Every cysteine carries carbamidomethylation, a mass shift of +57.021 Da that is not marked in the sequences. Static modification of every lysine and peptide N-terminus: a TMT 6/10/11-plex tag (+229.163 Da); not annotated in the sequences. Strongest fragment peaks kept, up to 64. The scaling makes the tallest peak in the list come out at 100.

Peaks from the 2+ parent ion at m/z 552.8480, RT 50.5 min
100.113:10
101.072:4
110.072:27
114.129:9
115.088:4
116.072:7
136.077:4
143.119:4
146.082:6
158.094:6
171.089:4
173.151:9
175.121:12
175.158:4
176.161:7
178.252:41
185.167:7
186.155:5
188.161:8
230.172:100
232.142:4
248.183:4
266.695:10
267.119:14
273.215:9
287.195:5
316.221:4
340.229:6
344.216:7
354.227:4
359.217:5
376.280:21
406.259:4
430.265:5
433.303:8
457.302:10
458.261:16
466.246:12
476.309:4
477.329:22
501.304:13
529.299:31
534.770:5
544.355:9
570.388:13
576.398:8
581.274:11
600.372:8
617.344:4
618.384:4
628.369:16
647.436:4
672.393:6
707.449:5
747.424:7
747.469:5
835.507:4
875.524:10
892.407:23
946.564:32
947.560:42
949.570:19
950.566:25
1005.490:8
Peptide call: GGNAVTK, probability 99%
Error: +9.9 ppm
Explained intensity: 34%
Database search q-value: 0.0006
Protein: Carboxyl-terminal protease (Dhaf_4739, B8FYY2)
Protein positions: 269-275
Residues whose order the peaks leave open: none
Peak assignments: [(230.172, "whole tag"), (287.195, "b1"), (316.221, "a2"), (344.216, "b2"), (376.280, "y1"), (430.265, "a3"), (458.261, "b3"), (477.329, "y2"), (501.304, "a4"), (529.299, "b4"), (576.398, "y3"), (600.372, "a5"), (628.369, "b5"), (647.436, "y4")]

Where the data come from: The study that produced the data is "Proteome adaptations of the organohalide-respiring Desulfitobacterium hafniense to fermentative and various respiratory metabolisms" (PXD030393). Sample species: Desulfitobacterium hafniense DCB-2. The sample: strain: DCB-2; material: cells; extract: OFF-Gel peptide fraction; fraction: 12. The protease used was trypsin. The instrument was Orbitrap Fusion Lumos, and the fragmentation method was HCD.